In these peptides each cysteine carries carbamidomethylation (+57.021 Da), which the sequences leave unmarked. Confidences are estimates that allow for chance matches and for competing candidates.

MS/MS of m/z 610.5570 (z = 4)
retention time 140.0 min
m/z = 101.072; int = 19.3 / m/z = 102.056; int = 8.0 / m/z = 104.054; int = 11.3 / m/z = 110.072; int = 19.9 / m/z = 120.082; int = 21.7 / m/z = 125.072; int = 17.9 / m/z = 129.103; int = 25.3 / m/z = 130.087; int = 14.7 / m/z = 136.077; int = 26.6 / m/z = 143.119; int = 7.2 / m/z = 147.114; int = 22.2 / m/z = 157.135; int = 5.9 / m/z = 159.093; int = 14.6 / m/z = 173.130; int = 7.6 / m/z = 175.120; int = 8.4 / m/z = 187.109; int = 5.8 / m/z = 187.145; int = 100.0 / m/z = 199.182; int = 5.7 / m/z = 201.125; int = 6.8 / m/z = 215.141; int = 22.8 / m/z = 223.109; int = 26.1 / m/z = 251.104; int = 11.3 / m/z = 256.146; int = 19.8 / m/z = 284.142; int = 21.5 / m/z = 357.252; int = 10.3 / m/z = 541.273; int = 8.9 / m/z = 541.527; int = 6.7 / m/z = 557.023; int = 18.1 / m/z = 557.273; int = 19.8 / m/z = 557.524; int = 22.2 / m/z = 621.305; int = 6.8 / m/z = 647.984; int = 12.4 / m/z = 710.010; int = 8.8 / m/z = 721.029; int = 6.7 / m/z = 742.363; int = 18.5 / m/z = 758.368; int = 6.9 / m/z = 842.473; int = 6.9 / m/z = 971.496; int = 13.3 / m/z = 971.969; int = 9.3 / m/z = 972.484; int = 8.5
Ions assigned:
101.072  imm Q
102.056  imm E
104.054  imm M
110.072  imm H
129.103  y1-H2O
130.087  y1-NH3
147.114  y1
159.093  imm W
187.145  a2
215.141  b2
256.146  int. PW-CO
284.142  int. PW
557.023  y18++++
557.273  y18++++ M+1
557.524  y18++++ M+2
621.305  y5
647.984  y16+++
710.010  y17+++
742.363  y18+++
758.368  y6
Likeliest peptide: TIPWLENRVPENTMHAM(ox)QQK
Reliability: 0.90
Theoretical neutral mass: 2438.1835 Da
Matched intensity: 65%
Cleavages seen: 6 of 19
Protein match: Alpha-actinin-1 (ACTN1, P12814)
Species: Homo sapiens
Precursor neutral mass: 2438.199 Da
Residues whose order the peaks leave open: T1-I2, L5-M14, A16-Q19

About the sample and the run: Taxon: Homo sapiens. Sample details: material: cell line; strain: IOSE397. Protease: trypsin. Fragmentation = HCD.